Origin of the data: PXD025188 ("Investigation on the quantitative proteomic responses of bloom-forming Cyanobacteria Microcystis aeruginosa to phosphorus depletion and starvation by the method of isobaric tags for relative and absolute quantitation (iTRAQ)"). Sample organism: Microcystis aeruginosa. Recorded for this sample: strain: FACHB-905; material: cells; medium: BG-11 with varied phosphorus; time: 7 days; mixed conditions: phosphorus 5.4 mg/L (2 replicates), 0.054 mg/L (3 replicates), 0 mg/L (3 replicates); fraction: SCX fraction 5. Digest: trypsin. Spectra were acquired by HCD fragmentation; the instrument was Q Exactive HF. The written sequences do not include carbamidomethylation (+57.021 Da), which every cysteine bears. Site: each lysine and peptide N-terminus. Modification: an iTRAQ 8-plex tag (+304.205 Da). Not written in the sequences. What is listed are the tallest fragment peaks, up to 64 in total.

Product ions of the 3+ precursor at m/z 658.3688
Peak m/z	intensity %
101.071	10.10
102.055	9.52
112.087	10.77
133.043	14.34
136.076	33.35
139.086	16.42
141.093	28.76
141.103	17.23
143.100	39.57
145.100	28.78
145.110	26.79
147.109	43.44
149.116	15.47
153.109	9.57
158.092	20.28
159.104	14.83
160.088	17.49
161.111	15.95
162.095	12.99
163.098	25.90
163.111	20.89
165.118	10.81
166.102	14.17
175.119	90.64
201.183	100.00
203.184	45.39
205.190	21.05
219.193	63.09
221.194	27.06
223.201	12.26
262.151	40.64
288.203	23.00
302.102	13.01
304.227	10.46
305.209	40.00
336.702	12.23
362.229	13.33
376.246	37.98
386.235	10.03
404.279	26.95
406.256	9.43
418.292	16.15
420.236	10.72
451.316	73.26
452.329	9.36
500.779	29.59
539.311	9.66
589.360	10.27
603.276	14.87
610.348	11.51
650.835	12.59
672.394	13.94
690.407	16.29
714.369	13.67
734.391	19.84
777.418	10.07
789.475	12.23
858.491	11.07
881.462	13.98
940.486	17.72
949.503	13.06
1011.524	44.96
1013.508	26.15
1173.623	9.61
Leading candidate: VGQTVCIIEAM[+15.9949]K
Confidence: strong, 90%
Alternative assignments: n/a
Modified residues: oxidation on M11 | Elemental formula: C71[13C]14H149N21[15N]2O25S2 | Monoisotopic mass: 1972.0947 Da | Precursor mass error: -5.1 ppm | Share of listed intensity explained: 16% | Backbone bonds with an ion: 6 of 11 | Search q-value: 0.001 | Protein match: Biotin carboxyl carrier protein of acetyl-CoA carboxylase (accB, B0JHV2) | Protein's organism: Microcystis aeruginosa
Interpreted peaks: y1 (451.316) | whole tag (305.209) | b1 (404.279) | b4 (690.407) | imm C(cam) (133.043) | b4-H2O (672.394) | b6 (949.503) | b5 (789.475) | b3 (589.360) | imm Q (101.071) | imm E (102.055)